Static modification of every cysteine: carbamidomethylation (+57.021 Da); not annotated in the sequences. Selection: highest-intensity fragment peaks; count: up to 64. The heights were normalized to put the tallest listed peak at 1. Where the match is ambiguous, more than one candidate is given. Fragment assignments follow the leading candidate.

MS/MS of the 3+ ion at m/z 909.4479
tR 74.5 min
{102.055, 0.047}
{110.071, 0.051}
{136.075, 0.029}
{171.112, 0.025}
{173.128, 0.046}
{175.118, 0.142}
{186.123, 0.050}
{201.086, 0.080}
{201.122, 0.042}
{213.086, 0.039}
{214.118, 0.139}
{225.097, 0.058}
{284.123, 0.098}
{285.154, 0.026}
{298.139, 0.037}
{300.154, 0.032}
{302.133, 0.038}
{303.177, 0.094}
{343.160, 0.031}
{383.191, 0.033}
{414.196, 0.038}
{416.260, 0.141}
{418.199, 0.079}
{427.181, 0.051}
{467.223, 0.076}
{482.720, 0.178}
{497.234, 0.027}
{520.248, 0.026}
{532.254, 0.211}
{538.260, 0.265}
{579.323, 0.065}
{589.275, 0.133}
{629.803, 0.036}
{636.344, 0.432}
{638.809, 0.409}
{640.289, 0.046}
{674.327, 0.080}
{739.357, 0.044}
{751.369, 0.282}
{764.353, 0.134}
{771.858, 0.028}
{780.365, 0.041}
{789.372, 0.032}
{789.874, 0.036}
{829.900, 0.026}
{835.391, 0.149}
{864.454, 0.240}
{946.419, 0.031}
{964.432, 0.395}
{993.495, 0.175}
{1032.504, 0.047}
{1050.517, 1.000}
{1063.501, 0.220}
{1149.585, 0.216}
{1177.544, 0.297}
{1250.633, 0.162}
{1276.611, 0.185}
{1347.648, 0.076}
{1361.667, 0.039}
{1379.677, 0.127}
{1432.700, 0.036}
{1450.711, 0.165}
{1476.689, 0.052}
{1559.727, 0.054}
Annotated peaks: [(175.118, "y1"), (303.177, "y2"), (416.260, "y3"), (579.323, "y4"), (636.344, "y5"), (751.369, "y6"), (864.454, "y7"), (993.495, "y8"), (1050.517, "y9"), (1149.585, "y10"), (1250.633, "y11"), (1379.677, "y12"), (1450.711, "y13"), (225.097, "b2"), (467.223, "b4"), (538.260, "b5"), (764.353, "b7"), (835.391, "b8"), (418.199, "b8²⁺"), (964.432, "b9"), (482.720, "b9²⁺"), (1063.501, "b10"), (532.254, "b10²⁺"), (1177.544, "b11"), (589.275, "b11²⁺"), (1276.611, "b12"), (638.809, "b12²⁺"), (1347.648, "b13"), (674.327, "b13²⁺"), (1476.689, "b14"), (789.372, "b15²⁺"), (1032.504, "y9-H2O"), (1361.667, "y12-H2O"), (1432.700, "y13-H2O"), (520.248, "b5-H2O"), (946.419, "b9-H2O"), (629.803, "b12-H2O²⁺"), (1559.727, "b15-H2O"), (780.365, "b15-H2O²⁺"), (829.900, "b16-H2O²⁺"), (171.112, "int. VA"), (173.128, "int. SL-CO"), (186.123, "int. VN-CO"), (201.086, "int. EA"), (201.122, "int. SL"), (214.118, "int. VN"), (284.123, "int. AET-H2O"), (285.154, "int. NVA"), (298.139, "int. EAP"), (300.154, "int. AEV"), (302.133, "int. AET"), (343.160, "int. EVN"), (414.196, "int. AEVN"), (427.181, "int. EAPE"), (640.289, "int. PEAEVN"), (102.055, "Imm-E"), (110.071, "Imm-H"), (136.075, "Imm-Y"), (789.874, "b15²⁺+i")]
Candidate peptides:
1. HSLEAPEAEVNVAETVGELDGYLQR (confidence 99%)
Modified residues: none; Formula: C117H184N32O43; Monoisotopic mass: 2725.3195 Da; Precursor error: +0.9 ppm; Bond coverage: 21 of 24; Protein match: Myoferlin-like isoform X1 (LOC116291256, A0A6P8HCV5); Position in protein: 756-780; Measured neutral mass: 2725.322 Da

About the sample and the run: In terms of species, the sample is from Actinia fragacea. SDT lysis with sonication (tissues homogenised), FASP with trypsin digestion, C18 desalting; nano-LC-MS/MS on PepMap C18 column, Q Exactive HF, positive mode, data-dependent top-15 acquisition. The sample: material: nematocysts; extract: SDT buffer protein extract, trypsin digest. enzyme=trypsin. The data come from Q Exactive HF.